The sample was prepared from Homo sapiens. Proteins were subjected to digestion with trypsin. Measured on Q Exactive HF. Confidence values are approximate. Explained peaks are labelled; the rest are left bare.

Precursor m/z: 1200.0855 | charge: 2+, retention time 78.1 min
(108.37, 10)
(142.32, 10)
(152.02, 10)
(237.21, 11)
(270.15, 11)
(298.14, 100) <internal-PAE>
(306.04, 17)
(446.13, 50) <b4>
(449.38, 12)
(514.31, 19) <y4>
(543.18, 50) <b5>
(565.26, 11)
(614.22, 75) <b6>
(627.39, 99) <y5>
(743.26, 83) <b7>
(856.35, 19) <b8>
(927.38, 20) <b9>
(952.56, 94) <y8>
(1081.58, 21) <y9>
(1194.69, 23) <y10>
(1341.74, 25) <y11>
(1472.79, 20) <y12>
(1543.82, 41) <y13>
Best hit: C[Carbamidomethyl]TSN[Ammonia-loss]PAEIAMFLEPLDLPNKR
Conf.: medium, 70%
Other candidates: none
Precursor neutral mass: 2398.156 Da